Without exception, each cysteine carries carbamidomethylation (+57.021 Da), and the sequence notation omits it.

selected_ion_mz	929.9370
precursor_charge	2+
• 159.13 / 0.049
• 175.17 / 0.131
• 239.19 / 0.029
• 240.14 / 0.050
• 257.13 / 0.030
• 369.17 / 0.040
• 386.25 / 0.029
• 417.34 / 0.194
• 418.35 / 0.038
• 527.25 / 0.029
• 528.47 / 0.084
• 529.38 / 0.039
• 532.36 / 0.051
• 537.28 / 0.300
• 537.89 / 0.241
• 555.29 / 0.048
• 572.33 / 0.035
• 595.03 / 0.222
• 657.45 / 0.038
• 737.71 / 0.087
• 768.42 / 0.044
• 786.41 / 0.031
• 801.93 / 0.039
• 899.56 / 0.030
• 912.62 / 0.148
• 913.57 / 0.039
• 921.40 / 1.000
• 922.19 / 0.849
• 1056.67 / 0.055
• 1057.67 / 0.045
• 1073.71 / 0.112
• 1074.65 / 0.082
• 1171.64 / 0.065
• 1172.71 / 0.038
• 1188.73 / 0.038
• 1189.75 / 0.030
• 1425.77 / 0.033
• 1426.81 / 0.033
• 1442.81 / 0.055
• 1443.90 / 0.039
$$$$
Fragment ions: 175.17 [y1+] | 417.34 [y3+] | 532.36 [y4+] | 1073.71 [y8+] | 537.28 [y8++] | 1188.73 [y9+] | 595.03 [y9++] | 737.71 [y11++] | 801.93 [y12++] | 257.13 [b2+] | 386.25 [b3+] | 572.33 [b4+] | 786.41 [b6+] | 1442.81 [b11+] | 1056.67 [y8-NH3+] | 528.47 [y8-H2O++] | 1171.64 [y9-NH3+] | 239.19 [b2-H2O+] | 240.14 [b2-NH3+] | 369.17 [b3-NH3+] | 555.29 [b4-NH3+] | 768.42 [b6-H2O+] | 1425.77 [b11-NH3+] | 921.40 [precursor-H2O++] | 159.13 [imm(W)] | 418.35 [y3+ isotope] | 1057.67 [y8-NH3+ isotope] | 1074.65 [y8+ isotope] | 1172.71 [y9-NH3+ isotope] | 1189.75 [y9+ isotope] | 1426.81 [b11-NH3+ isotope] | 1443.90 [b11+ isotope]
Suggested sequence: QQEWVN(deam)QQREDIER
Est. probability: 98%
Not ruled out: none in contention
Modified residues: deamidation on N6 | Molecular formula: C77H119N25O29 | Precursor error: -0.6 ppm | Bonds covered: 8 of 13 | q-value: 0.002 | Protein: Serine/threonine-protein kinase tousled-like 1 (TLK1, Q9UKI8) | Species: Homo sapiens | Neutral mass: 1857.859 Da | Stretches of unproven order: Q7-E10, I12-E13

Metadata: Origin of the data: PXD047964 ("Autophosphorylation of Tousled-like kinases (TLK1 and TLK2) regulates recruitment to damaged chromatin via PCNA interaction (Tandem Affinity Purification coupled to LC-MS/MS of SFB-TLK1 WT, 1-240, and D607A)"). Species sampled: Homo sapiens. Recorded for this sample: strain: HEK293T; material: cells; treatment: tandem affinity purification with SFB-TLK1 bait; extract: streptavidin and S-protein affinity purified complexes. Enzyme used for proteolysis: trypsin. The measurements were made on Orbitrap Fusion Lumos. Fragments were measured at unit resolution, so match them within 0.5 m/z.